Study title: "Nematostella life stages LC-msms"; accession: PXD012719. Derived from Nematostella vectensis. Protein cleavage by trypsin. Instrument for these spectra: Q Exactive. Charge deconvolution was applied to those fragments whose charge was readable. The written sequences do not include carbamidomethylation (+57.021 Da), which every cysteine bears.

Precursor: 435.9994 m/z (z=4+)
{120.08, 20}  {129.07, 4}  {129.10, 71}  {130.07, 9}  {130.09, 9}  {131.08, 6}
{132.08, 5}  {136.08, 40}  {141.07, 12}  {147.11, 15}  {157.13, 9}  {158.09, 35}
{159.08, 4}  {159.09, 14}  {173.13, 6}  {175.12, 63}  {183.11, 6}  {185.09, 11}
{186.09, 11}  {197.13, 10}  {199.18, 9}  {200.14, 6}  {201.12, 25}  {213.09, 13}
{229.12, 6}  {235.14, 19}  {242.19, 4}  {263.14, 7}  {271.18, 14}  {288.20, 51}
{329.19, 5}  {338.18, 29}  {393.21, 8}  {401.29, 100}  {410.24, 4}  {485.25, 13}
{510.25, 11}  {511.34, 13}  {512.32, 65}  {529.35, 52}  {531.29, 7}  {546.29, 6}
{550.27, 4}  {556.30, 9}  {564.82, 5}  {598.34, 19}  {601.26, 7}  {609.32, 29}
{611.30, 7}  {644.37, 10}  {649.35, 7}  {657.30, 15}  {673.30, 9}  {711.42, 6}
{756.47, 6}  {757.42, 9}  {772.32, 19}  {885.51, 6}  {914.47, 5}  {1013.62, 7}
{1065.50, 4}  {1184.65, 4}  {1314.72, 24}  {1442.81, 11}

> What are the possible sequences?
NALKWDKENIQILR
Reliability: 99%

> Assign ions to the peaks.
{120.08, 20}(?)  {129.07, 4}(?)  {129.10, 71}(?)  {130.07, 9}(?)  {130.09, 9}(?)  {131.08, 6}(?)
{132.08, 5}(?)  {136.08, 40}(?)  {141.07, 12}(?)  {147.11, 15}(?)  {157.13, 9}(?)  {158.09, 35}(a2)
{159.08, 4}(?)  {159.09, 14}(imm(W))  {173.13, 6}(?)  {175.12, 63}(y1)  {183.11, 6}(?)  {185.09, 11}(?)
{186.09, 11}(b2)  {197.13, 10}(?)  {199.18, 9}(?)  {200.14, 6}(?)  {201.12, 25}(?)  {213.09, 13}(?)
{229.12, 6}(?)  {235.14, 19}(?)  {242.19, 4}(int LK)  {263.14, 7}(?)  {271.18, 14}(a3)  {288.20, 51}(y2)
{329.19, 5}(?)  {338.18, 29}(?)  {393.21, 8}(?)  {401.29, 100}(y3)  {410.24, 4}(b4-NH3)  {485.25, 13}(?)
{510.25, 11}(?)  {511.34, 13}(y4-H2O)  {512.32, 65}(y4-NH3)  {529.35, 52}(y4)  {531.29, 7}(?)  {546.29, 6}(?)
{550.27, 4}(?)  {556.30, 9}(y9-NH3^2+)  {564.82, 5}(y9^2+)  {598.34, 19}(?)  {601.26, 7}(?)  {609.32, 29}(?)
{611.30, 7}(?)  {644.37, 10}(?)  {649.35, 7}(y10-NH3^2+)  {657.30, 15}(?)  {673.30, 9}(?)  {711.42, 6}(?)
{756.47, 6}(y6)  {757.42, 9}(?)  {772.32, 19}(?)  {885.51, 6}(y7)  {914.47, 5}(?)  {1013.62, 7}(y8)
{1065.50, 4}(?)  {1184.65, 4}(?)  {1314.72, 24}(y10)  {1442.81, 11}(y11)

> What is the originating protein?
N-alpha-acetyltransferase 15, NatA auxiliary subunit (NEMVEDRAFT_v1g107042, A7S752), residues 106 to 119.

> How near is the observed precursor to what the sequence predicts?
The error is +0.1 ppm relative to the theoretical m/z of 435.9993.

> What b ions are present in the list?
b2.

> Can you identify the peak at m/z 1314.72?
The ion y10 accounts for m/z 1314.72: the last 10 residues (WDKENIQILR), charge 1+.